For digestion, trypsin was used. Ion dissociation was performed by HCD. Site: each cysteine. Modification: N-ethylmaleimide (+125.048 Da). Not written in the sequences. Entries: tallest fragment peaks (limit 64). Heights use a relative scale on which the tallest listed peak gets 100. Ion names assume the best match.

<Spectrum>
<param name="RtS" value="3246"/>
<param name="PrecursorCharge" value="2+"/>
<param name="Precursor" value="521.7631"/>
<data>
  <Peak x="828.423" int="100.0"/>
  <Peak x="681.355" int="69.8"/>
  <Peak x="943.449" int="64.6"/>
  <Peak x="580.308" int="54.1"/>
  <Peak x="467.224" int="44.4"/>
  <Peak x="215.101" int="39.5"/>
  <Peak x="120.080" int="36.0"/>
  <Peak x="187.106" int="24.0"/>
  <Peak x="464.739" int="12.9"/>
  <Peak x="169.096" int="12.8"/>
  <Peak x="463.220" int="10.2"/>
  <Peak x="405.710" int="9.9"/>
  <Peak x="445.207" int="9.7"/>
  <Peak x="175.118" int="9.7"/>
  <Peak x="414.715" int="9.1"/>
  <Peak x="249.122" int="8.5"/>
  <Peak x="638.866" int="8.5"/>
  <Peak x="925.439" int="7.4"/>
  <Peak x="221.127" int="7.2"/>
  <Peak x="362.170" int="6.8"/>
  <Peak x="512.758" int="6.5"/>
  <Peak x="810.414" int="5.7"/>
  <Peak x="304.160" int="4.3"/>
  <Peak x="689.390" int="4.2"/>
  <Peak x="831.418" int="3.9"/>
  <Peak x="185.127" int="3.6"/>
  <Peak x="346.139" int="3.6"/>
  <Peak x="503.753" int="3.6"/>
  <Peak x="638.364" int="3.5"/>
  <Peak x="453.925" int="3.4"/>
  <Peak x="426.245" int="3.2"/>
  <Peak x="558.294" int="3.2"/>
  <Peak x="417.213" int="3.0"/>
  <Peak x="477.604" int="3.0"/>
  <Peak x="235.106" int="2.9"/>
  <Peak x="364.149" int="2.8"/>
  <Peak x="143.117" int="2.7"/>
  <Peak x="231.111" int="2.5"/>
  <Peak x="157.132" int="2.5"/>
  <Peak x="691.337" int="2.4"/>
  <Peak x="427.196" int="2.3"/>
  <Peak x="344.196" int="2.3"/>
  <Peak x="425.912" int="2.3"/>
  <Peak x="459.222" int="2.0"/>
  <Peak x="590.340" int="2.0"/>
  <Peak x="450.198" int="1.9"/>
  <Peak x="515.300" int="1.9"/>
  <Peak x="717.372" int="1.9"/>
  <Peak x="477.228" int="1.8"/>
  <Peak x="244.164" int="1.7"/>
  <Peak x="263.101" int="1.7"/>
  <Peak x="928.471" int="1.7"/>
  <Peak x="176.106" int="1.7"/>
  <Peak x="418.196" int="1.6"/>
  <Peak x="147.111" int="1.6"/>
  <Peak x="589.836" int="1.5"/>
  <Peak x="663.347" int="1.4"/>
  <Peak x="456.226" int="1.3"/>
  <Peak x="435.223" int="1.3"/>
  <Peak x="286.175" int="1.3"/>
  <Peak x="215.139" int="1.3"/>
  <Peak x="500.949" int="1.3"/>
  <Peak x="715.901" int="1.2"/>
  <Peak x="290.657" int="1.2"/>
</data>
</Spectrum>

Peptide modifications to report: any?
Negative.

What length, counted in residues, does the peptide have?
8 residues.

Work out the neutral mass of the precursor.
Applying (m/z − 1.00728) × 2 yields 1041.512 Da.

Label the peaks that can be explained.
y1	175.12
y2	304.16
y3	467.22
y4	580.31
y4²⁺	290.66
y5	681.36
y6	828.42
y6²⁺	414.72
y7	943.45
b2	215.10
b3	362.17
b4	463.22
y3-NH3	450.20
y5-H2O	663.35
y6-H2O	810.41
y6-H2O²⁺	405.71
y7-H2O	925.44
b4-H2O	445.21
b5-H2O	558.29
a2	187.11
a4	435.22
precursor-H2O²⁺	512.76
int TI	215.14
int FT-CO	221.13
int FT-H2O	231.11
int DF-CO	235.11
int FT	249.12
int DF	263.10
int DFT-H2O	346.14
int DFT	364.15
immonium F	120.08

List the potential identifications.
{"VDFTIYER": "90%", "VDFTLYER": "5%"}

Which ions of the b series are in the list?
b2, b3 and b4.

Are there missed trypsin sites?
Missed sites: 0.

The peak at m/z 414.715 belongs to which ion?
The peak at m/z 414.715 is assigned to y6²⁺, which represents the last 6 residues (FTIYER), charge 2+.